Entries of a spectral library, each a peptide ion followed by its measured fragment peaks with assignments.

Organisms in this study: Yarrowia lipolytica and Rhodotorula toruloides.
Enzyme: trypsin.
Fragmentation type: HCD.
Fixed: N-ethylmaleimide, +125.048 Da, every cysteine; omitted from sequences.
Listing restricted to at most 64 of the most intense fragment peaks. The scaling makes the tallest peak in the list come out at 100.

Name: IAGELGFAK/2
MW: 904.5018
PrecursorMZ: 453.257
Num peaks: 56
129.102 3 y_1-H2O
130.086 4 y_1-NH3
136.075 15
147.112 7 y_1
157.133 17 a_2
160.076 2
173.092 2
178.086 6
178.317 1
183.149 1
185.128 10 b_2
187.071 1
201.087 4
205.098 1
215.085 2
218.150 3 y_2
219.113 1
223.107 100
233.095 2
237.124 2
242.151 1 b_3
242.187 1
249.160 2
251.102 12
253.166 6
258.108 1 internal AGE
260.197 10
265.118 3
267.117 2
364.199 1
365.218 2 y_3
378.148 10
378.201 1
396.159 9
400.704 1
409.709 1
422.240 6 y_4
423.261 7
481.248 2
509.241 3
524.308 17
535.324 8 y_5
547.287 1
550.356 1
575.282 2
604.312 1
637.339 5
655.348 64
664.368 2 y_6
675.341 2
676.334 1
682.449 1
694.387 2
721.387 38 y_7
792.424 37 y_8
818.410 5
Confidence in the match: confident, 99%

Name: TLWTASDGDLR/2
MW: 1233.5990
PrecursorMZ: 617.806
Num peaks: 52
110.070 20
120.080 21
129.101 11
134.885 6
136.075 15
147.112 9
159.091 55 imm W
175.118 23 y_1
176.106 10
178.315 15
182.745 7
186.089 9
187.143 70 a_2
215.138 34 b_2
216.097 15
233.128 16
235.401 8
253.119 8
257.164 15
261.123 7
288.135 11 internal WT
288.202 29 y_2
298.140 9
312.118 11
322.140 10
340.150 28
358.160 10
373.211 10
389.250 31
425.199 15
435.224 16
442.227 26
453.233 25
460.249 19 y_4
487.748 8
498.248 15
501.737 11 y_9-H2O++
502.227 14 y_9-NH3++
510.739 22 y_9++
536.275 44
575.272 12 y_5
599.340 11
600.311 20
608.294 12
613.355 8
662.309 42 y_6
733.346 73 y_7
802.627 8
834.393 88 y_8
974.491 57
1002.489 11
1020.471 100 y_9
Confidence in the match: confident, 99%